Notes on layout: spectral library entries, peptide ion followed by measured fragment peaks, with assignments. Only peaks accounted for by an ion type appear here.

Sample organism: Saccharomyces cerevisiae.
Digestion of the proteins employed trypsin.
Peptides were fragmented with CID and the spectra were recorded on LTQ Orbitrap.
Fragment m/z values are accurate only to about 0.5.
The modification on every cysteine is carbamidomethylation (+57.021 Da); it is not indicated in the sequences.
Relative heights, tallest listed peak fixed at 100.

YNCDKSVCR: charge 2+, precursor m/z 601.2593
335.24[29] y2
434.26[23] y3
438.19[21] b3
462.90[100] y7 2+
520.01[89] y8 2+
521.29[96] y4
522.35[24] y4 isotope
553.23[31] b4
592.16[92] precursor-H2O 2+
649.34[74] y5
653.31[18] a5
664.34[8] b5-NH3
746.44[7] y6-H2O
764.52[36] y6
765.41[15] y6 isotope
768.30[7] b6
849.39[7] b7-H2O
867.42[8] b7
924.43[59] y7
925.39[17] y7 isotope
1027.46[9] b8
Estimated probability: 0.99

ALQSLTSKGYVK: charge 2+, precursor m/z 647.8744
246.26[4] y2
382.23[5] b4-H2O
400.21[5] b4
409.32[5] y3
466.25[26] y4
467.30[7] y4 isotope
495.38[4] b5-H2O
513.43[5] b5
556.04[55] y10 2+
594.44[8] y5
596.39[4] b6-H2O
612.29[18] y11 2+
614.30[8] b6
639.08[100] precursor-H2O 2+
681.40[31] y6
682.42[9] y6 isotope
764.51[6] y7-H2O
782.47[83] y7
783.50[21] y7 isotope
877.58[5] y8-H2O
895.56[27] y8
896.49[8] y8 isotope
964.60[10] y9-H2O
965.71[3] y9-H2O isotope
982.54[74] y9
983.68[23] y9 isotope
1049.51[20] b10
1050.56[7] b10 isotope
1093.66[8] y10-NH3
1110.54[13] y10
1111.62[5] y10 isotope
1130.55[4] b11-H2O
1148.65[25] b11
1149.66[11] b11 isotope
Estimated probability: 0.99

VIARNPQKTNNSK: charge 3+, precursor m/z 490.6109
185.16[5] a2
213.07[3] b2
459.00[10] y8 2+
505.05[2] b9 2+
554.45[5] b5
555.49[1] b5 isotope
563.29[8] y5
564.34[3] y5 isotope
629.60[100] y11 2+
662.62[2] b12 2+
686.20[18] y12 2+
691.40[6] y6
692.56[2] y6 isotope
779.45[5] b7
780.56[1] b7 isotope
Estimated probability: 0.99

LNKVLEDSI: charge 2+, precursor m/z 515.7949
219.01[7] y2
228.12[11] b2
334.26[12] y3
356.22[12] b3
445.18[21] y4-H2O
450.38[31] b8 2+ or y8-H2O 2+
455.34[21] b4
463.20[37] y4
506.62[71] precursor-H2O 2+
568.63[100] b5
569.54[17] b5 isotope
576.34[17] y5
577.42[8] y5 isotope
675.54[29] y6
697.36[39] b6
803.53[24] y7
812.43[16] b7
899.39[25] b8
917.45[7] y8
Estimated probability: 0.99